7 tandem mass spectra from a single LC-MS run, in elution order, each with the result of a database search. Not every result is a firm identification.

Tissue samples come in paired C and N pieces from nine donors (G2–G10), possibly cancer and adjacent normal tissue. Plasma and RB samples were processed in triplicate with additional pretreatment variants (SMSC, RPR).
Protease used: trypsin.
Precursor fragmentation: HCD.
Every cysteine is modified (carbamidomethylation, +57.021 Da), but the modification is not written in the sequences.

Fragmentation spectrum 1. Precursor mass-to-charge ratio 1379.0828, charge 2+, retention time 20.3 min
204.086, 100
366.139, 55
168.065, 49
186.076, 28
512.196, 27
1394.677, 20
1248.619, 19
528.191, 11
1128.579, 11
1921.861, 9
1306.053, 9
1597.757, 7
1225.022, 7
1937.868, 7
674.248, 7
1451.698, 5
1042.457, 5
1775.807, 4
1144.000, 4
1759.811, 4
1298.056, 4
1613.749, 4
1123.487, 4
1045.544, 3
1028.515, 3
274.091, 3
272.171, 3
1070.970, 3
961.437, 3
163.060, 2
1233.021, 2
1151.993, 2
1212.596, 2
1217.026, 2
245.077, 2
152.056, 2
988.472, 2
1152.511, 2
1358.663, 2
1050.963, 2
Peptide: not identified

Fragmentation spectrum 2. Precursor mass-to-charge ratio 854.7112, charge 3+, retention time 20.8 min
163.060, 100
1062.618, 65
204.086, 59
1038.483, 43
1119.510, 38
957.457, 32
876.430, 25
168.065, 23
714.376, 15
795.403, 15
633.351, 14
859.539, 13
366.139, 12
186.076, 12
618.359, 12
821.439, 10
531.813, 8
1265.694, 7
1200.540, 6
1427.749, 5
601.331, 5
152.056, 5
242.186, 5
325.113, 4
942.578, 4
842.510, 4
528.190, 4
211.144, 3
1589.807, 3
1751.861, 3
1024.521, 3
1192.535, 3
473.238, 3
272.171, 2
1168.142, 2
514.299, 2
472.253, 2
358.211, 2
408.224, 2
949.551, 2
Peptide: LKPLFN[Glycan:HexNAc2Hex8]K - very likely, 90%
Mass error: -0.9 ppm
Fragment annotation: ox HexNAc-2H2O = 168.065, ox HexNAc-H2O = 186.076, ox HexNAc = 204.086, int PL = 211.144, b(2) = 242.186, int PLF = 358.211, ox HexHexNAc = 366.139, y(3) = 408.224, int PLFN = 472.253, ox Hex2HexNAc = 528.190, Y1++ = 531.813, y(5)-NH3 = 601.331, y(5) = 618.359, Y2++ = 633.351, Y3++ = 714.376, Y4++ = 795.403, Y0 = 859.539, Y5++ = 876.430, Y1 = 1062.618, Y2 = 1265.694, Y3 = 1427.749, Y4 = 1589.807, Y5 = 1751.861

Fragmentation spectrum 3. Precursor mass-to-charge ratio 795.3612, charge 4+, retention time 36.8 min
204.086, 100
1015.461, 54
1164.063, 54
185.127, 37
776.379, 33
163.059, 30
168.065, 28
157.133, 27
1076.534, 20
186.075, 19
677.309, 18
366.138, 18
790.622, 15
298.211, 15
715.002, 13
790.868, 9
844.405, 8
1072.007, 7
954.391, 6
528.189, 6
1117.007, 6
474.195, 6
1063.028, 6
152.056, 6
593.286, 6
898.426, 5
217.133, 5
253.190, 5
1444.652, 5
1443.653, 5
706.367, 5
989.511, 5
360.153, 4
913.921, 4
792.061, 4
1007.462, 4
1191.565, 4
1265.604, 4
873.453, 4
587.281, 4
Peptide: not identified

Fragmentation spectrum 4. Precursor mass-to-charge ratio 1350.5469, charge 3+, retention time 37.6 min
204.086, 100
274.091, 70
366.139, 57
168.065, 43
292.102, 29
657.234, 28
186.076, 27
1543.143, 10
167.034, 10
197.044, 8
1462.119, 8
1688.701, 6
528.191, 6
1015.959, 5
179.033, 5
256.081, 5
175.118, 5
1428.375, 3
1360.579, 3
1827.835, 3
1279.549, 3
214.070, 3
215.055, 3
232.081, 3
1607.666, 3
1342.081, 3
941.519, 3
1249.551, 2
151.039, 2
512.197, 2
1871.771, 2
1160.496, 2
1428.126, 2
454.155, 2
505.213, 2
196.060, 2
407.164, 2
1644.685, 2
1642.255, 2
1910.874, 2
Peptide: no confident match

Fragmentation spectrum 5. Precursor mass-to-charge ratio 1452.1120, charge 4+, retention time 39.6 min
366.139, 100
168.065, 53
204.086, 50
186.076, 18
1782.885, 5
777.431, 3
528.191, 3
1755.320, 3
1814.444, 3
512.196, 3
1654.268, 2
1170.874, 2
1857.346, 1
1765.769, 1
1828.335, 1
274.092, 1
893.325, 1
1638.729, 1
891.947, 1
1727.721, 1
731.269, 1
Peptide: not identified

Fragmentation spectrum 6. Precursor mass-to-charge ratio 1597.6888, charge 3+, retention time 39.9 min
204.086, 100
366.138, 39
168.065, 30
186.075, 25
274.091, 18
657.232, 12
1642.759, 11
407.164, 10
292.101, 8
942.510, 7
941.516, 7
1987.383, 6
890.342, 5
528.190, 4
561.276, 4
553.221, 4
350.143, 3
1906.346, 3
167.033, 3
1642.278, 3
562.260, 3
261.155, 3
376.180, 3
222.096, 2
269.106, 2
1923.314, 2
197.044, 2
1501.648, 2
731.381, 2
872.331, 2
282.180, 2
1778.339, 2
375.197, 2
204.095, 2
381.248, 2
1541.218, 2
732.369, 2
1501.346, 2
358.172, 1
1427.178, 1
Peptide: none found

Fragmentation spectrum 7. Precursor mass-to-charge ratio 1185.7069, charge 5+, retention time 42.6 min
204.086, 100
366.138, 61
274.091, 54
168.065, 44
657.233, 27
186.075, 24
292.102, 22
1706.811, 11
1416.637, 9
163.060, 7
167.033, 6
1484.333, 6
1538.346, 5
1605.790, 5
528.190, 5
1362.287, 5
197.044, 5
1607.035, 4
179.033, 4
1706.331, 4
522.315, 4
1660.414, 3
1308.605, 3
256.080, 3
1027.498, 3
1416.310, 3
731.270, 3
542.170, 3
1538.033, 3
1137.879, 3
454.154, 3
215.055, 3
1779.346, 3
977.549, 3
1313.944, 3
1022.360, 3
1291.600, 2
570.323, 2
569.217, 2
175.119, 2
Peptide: no peptide assigned